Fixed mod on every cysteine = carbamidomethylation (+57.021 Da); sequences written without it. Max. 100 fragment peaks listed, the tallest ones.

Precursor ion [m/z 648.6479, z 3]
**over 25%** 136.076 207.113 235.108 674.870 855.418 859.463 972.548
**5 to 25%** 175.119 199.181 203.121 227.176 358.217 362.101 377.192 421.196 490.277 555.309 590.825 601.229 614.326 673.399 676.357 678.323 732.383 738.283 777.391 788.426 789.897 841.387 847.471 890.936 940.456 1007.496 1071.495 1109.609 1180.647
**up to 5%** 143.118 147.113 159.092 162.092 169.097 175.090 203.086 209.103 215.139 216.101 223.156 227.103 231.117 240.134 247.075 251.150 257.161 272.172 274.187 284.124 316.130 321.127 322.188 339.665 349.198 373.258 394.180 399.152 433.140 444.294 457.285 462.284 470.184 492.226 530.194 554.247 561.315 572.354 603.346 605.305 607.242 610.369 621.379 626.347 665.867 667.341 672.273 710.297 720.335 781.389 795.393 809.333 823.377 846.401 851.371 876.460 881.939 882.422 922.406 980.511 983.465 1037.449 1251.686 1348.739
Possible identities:
* YAMDDPAAHLADTQAVVR (very strong, 99%)
PTMs: none | Formula: C83H130N24O28S | Monoisotopic mass: 1942.9207 Da | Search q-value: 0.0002 | Residues whose order the peaks leave open: none
Peak assignments: 136.076 = imm. Y; 207.113 = a(2); 674.870 = y(13)^2+; 859.463 = y(8); 855.418 = y(16)^2+; 235.108 = b(2); 972.548 = y(9); 1109.609 = y(10); 890.936 = y(17)^2+; 789.897 = y(15)^2+; 673.399 = y(6); 555.309 = y(10)^2+; 732.383 = y(14)^2+; 788.426 = y(7); 175.119 = y(1); 590.825 = y(11)^2+; 1180.647 = y(11); 362.101 = int. MDD; 377.192 = int. PAAH; 490.277 = int. PAAHL; 444.294 = y(4); 209.103 = int. AH; 882.422 = y(17)-NH3^2+; 175.090 = int. AM-CO; 251.150 = int. HL; 240.134 = int. PAA; 572.354 = y(5); 169.097 = int. PA; 665.867 = y(13)-H2O^2+; 626.347 = y(12)^2+; 274.187 = y(2); 247.075 = int. MD; 373.258 = y(3); 399.152 = int. DDPA; 1251.686 = y(12); 433.140 = int. AMDD; 322.188 = int. AHL; 203.086 = int. AM; 561.315 = int. PAAHLA; 223.156 = int. HL-CO; 781.389 = y(15)-NH3^2+; 284.124 = int. DPA; 1348.739 = y(13); 257.161 = y(2)-NH3; 881.939 = y(17)-H2O^2+
Likely also present: LIMVYPM(ox)TTGR [z=2] - 227.176 = b(2); 358.217 = b(3); 457.285 = b(4); 678.323 = y(6); 841.387 = y(7); 940.456 = y(8); 1071.495 = y(9)

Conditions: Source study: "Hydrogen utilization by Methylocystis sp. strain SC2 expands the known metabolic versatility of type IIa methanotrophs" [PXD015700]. Sample organism: Methylocystis hydrogenophila. The sample: strain: SC2; material: cells. Protease: trypsin. Instrument used: Q Exactive.